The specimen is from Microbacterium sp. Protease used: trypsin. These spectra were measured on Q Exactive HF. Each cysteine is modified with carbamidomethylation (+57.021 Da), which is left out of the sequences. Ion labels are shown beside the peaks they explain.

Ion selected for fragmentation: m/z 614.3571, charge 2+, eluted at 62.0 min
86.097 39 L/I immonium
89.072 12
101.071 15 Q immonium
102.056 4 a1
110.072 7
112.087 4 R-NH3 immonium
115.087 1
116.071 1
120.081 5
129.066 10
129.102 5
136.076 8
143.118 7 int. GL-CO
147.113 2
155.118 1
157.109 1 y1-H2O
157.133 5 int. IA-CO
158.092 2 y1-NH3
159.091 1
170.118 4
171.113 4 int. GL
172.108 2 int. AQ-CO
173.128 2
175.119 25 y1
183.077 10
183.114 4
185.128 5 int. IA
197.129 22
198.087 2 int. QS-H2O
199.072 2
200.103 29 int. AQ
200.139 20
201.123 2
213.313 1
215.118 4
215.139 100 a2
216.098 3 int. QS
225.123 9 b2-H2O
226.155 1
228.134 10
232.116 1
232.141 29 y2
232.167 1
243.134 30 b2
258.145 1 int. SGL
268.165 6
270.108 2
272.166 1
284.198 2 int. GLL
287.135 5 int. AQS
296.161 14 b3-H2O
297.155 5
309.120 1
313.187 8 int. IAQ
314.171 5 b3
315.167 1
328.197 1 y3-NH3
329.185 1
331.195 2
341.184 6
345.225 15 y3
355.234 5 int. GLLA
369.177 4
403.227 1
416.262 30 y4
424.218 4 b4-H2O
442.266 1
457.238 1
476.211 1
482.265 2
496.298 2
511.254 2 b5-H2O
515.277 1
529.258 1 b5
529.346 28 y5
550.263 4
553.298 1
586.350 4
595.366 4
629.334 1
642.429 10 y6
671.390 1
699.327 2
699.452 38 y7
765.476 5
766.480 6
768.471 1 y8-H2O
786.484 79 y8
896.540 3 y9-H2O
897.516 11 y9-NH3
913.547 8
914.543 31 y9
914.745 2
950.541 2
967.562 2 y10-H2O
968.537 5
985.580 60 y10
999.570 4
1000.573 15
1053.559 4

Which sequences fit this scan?
EIAQSGLLAIGR
Est. probability: 99%